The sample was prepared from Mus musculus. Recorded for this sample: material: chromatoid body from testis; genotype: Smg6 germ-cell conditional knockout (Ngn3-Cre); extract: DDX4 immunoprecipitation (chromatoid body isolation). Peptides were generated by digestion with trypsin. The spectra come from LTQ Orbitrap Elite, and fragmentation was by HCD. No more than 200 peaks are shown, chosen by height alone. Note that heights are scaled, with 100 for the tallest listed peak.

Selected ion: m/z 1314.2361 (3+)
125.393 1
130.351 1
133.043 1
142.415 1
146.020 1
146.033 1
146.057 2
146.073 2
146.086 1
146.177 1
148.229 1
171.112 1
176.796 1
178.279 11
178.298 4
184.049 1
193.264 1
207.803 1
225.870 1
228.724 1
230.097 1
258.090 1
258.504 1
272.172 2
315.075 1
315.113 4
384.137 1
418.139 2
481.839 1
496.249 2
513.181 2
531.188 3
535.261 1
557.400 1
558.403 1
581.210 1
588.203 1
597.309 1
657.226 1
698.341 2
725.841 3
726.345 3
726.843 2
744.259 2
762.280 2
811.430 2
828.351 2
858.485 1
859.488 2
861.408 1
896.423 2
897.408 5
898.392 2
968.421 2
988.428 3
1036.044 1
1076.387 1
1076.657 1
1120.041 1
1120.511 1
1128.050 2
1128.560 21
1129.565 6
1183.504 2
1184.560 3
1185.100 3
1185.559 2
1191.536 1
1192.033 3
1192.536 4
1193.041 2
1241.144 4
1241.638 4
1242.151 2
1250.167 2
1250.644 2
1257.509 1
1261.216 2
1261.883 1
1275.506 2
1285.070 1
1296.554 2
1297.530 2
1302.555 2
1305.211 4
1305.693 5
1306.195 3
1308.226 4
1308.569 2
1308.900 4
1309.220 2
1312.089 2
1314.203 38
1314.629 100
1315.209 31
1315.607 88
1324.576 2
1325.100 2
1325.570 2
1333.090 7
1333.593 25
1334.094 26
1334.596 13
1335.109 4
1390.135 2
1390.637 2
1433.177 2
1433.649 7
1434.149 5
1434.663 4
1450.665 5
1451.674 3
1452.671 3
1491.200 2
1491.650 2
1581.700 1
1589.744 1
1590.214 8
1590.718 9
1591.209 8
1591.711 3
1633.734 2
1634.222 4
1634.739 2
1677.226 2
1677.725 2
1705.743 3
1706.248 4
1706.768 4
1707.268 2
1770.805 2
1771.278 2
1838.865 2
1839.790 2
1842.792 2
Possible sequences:
#1 C(cam)PGSEGSSPTDSIPGEGSREDQ(deam)ASTPGLSQASSGSC(cam)FPR	80%
Observed mass: 3939.686 Da
Assigned peaks:
a1 133.043
a2 230.097
b2 258.090
y2 272.172
b3 315.113
b4-H2O 384.137
b5-H2O 513.181
b5 531.188
b6 588.203
b7-H2O 657.226
y14++ 725.841
y14++ isotope 726.345
y14++ 2nd isotope 726.843
b8-H2O 744.259
b8 762.280
y9 968.421
y11 1183.504
y23++ 1192.033
y23++ isotope 1192.536
y23++ 2nd isotope 1193.041
b13-H2O 1257.509
b13 1275.506
y25++ 1285.070
parent-H2O+++ 1308.226
parent-H2O+++ isotope 1308.569
parent-H2O+++ 2nd isotope 1308.900
y26-H2O++ 1324.576
y26-NH3++ 1325.100
y26++ 1333.593
y26++ isotope 1334.094
y26++ 2nd isotope 1334.596
y26++ 3rd isotope 1335.109
y27++ 1390.135
y27++ isotope 1390.637
y28++ 1433.649
y28++ isotope 1434.149
y28++ 2nd isotope 1434.663
y14 1450.665
y14 isotope 1451.674
y14 2nd isotope 1452.671
y31-NH3++ 1581.700
y31++ 1590.214
y31++ isotope 1590.718
y31++ 2nd isotope 1591.209
y31++ 3rd isotope 1591.711
y32++ 1633.734
y33++ 1677.226
y33++ isotope 1677.725
y34++ 1705.743
y34++ isotope 1706.248
y18 1838.865